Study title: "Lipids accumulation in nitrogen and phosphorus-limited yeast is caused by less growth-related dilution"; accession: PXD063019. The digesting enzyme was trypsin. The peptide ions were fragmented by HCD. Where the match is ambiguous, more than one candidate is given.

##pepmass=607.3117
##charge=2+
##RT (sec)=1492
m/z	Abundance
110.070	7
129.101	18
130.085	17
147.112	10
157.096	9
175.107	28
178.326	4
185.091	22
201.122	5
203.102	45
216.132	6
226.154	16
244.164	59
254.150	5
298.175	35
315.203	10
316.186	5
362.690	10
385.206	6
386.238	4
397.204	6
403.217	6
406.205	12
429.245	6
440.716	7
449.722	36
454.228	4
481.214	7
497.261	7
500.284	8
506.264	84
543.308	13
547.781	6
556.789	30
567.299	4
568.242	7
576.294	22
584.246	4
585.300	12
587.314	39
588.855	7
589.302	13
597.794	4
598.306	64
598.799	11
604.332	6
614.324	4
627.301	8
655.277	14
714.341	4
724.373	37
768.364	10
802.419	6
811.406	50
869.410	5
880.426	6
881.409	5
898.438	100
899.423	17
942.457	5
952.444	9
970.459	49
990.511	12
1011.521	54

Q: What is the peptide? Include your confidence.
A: TTLSSHSANAPK (almost certain, 99%)

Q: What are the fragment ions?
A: 110.070 = imm. H, 129.101 = y(1)-H2O, 130.085 = y(1)-NH3, 147.112 = y(1), 175.107 = a(2), 185.091 = b(2)-H2O, 201.122 = int(LS), 203.102 = b(2), 226.154 = y(2)-H2O, 244.164 = y(2), 298.175 = b(3)-H2O, 315.203 = y(3), 316.186 = b(3), 362.690 = y(7)^2, 385.206 = b(4)-H2O, 397.204 = y(8)-H2O^2, 403.217 = b(4), 406.205 = y(8)^2, 429.245 = y(4), 440.716 = y(9)-H2O^2, 449.722 = y(9)^2, 497.261 = y(10)-H2O^2, 500.284 = y(5), 506.264 = y(10)^2, 547.781 = y(11)-H2O^2, 556.789 = y(11)^2, 587.314 = y(6), 598.306 = precursor-H2O^2, 598.799 = precursor-NH3^2, 714.341 = b(7), 724.373 = y(7), 811.406 = y(8), 880.426 = y(9)-H2O, 881.409 = b(9)-H2O, 898.438 = y(9), 899.423 = b(9), 942.457 = a(10), 952.444 = b(10)-H2O, 970.459 = b(10), 1011.521 = y(10)

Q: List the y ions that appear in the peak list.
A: y1, y2, y3, y4, y5, y6, y7, y8, y9, y10 and y11.

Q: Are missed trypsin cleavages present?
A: No missed cleavages.

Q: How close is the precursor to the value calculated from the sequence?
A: Calculated m/z: 607.3122; error: -0.8 ppm.

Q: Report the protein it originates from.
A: BY PROTMAP: gi|472588598|gb|EMS26070.1| thioredoxin family protein [Rhodosporidium toruloides NP11] gi|647396387|emb|CDR38528.1| RHTO0S03e10506g1_1 [Rhodosporidium toruloides] (FGENESH: predicted gene_1.435, A0A0K3C4L5, Rhodotorula toruloides), residues 189 to 200 (not unique: other genes encoding it, 4).